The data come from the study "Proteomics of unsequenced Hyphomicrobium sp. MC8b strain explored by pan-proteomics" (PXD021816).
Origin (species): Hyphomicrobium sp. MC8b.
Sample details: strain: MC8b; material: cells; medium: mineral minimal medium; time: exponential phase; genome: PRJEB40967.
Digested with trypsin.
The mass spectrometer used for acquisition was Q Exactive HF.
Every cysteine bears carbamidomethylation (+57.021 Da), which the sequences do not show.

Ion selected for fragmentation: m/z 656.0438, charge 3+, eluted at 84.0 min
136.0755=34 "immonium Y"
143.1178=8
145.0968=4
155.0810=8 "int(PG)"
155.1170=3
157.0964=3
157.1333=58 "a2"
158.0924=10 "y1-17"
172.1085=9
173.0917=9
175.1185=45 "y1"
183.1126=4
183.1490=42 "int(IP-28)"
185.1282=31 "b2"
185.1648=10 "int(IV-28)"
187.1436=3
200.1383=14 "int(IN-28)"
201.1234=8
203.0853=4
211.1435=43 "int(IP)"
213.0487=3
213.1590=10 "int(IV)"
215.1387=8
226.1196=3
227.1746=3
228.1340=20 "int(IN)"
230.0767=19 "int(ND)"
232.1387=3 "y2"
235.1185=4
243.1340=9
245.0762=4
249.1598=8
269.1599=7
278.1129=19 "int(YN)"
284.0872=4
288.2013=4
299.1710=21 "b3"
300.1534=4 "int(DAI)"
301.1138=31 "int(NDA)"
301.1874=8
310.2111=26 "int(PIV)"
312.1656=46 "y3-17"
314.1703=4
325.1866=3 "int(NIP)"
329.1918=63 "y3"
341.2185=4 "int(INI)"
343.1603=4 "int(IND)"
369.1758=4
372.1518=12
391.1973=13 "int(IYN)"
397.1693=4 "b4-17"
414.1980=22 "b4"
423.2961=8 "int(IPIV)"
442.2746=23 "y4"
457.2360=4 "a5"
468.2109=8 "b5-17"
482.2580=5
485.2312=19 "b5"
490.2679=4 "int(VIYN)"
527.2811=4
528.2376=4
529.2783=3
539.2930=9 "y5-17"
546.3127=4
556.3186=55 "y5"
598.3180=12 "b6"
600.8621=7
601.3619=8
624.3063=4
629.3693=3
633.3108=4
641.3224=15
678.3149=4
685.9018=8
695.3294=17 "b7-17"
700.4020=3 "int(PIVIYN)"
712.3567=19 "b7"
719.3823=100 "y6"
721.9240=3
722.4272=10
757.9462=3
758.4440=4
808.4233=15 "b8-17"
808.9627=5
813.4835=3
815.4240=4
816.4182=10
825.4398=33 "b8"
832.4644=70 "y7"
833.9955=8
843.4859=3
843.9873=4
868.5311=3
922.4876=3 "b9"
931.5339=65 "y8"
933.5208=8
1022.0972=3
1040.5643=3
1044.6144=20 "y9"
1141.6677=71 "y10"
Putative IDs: {"AINDAINIPIVIYNIPGR": 0.99}
PTMs: none; Calculated mass: 1965.1047 Da; Precursor error: +2.5 ppm; Share of listed intensity explained: 80%; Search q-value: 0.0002; Protein: 4-hydroxy-tetrahydrodipicolinate synthase (dapA, N0BDG3); Protein positions: 120-137; Precursor neutral mass: 1965.110 Da; Order taken from the database: A1-I2